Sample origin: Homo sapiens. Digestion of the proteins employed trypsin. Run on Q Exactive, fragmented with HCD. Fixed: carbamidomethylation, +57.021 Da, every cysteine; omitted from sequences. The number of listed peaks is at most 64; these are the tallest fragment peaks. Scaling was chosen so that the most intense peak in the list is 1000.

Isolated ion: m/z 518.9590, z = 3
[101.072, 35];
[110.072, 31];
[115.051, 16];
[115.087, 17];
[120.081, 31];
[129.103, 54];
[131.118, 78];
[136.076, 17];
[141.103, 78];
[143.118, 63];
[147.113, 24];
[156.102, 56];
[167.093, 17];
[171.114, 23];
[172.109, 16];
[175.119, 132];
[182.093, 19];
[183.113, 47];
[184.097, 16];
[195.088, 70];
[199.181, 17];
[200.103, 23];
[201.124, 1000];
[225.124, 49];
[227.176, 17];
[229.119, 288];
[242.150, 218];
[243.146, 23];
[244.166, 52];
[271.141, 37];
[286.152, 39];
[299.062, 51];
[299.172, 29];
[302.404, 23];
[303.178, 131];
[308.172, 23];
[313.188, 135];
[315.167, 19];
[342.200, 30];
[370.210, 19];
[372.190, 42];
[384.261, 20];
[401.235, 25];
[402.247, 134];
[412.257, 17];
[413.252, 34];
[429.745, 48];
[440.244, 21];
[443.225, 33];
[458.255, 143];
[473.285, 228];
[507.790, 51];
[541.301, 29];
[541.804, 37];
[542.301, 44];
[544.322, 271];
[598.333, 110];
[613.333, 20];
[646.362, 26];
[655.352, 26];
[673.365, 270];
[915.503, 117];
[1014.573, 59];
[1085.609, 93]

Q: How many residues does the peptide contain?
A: 13 residues in total.

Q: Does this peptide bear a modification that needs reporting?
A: Yes. On the peptide: a diglycine remnant of ubiquitin on K7.

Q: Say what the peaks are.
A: 175.119: y1+ +R, 303.178: y2+ +Q, 402.247: y3+ +V, 473.285: y4+ +A, 544.322: y5+ +A, 673.365: y6+ +E, 915.503: y7+ +K[+114.0429], 458.255: y7++, 1014.573: y8+ +V, 507.790: y8++, 1085.609: y9+ +A, 229.119: b2+ +DI, 342.200: b3+ +L, 541.301: b5+ +QA, 286.152: y2-NH3+, 655.352: y6-H2O+, 598.333: y10-H2O++, 201.124: a2+, 143.118: AV-CO internal, 171.114: AV internal, 172.109: QA-CO internal, 199.181: IL-CO internal, 200.103: QA internal, 227.176: IL internal, 242.150: LQ internal, 299.172: QAV internal, 313.188: LQA internal, 370.210: AAVQ internal, 372.190: K[+114.0429]E internal, 412.257: LQAV internal, 413.252: AVK[+114.0429] internal, 443.225: K[+114.0429]EA internal, 101.072: Q immonium

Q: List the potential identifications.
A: DILQAVK[+114.0429]EAAVQR (very high)